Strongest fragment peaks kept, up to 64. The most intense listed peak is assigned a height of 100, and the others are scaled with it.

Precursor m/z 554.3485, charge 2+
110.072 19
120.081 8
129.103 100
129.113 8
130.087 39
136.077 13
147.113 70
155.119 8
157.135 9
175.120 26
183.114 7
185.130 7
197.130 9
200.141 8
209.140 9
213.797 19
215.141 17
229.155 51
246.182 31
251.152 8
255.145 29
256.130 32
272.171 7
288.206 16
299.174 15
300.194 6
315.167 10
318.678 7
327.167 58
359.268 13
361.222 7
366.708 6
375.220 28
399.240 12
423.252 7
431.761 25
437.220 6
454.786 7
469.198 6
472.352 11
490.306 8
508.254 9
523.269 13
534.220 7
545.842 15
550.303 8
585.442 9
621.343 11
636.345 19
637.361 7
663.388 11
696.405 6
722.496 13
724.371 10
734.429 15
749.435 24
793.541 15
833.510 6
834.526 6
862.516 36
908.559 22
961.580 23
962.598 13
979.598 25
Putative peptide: KADAHLLLVK
P(correct): 99%
Alternatives: none in contention
PTMs: none | Elemental formula: C51H90N14O13 | Error: +1.1 ppm | Explained intensity: 62% | Cleavages seen: 9 of 9 | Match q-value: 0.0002 | Protein match: Cell adhesion molecule CEACAM6-like isoform X1 (si:dkey-11o1.3, A0AC58HJ93) | Residues: 291-300 | Protein's organism: Danio rerio | Order taken from the database: none
Peaks accounted for:
mz,ion
110.072,H immonium
129.103,y1-H2O
130.087,y1-NH3
147.113,y1
183.114,b2-NH3
200.141,b2
229.155,y2-NH3
246.182,y2
251.152,int(HL)
315.167,b3
318.678,b6²⁺
359.268,y3
366.708,b7-NH3²⁺
375.220,b7²⁺
423.252,b8-NH3²⁺
431.761,b8²⁺
437.220,int(DAHL)
454.786,y8²⁺
472.352,y4
490.306,y9²⁺
523.269,b5
545.842,prec-NH3²⁺
585.442,y5
636.345,b6
722.496,y6
749.435,b7
793.541,y7
834.526,a8
862.516,b8
908.559,y8
961.580,b9
979.598,y9

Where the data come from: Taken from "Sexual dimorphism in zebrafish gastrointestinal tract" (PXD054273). Organism(s): Danio rerio. Recorded for this sample: material: gastrointestinal tract. Protein cleavage by trypsin. The measurements used Q Exactive HF as the mass spectrometer and HCD for fragmentation.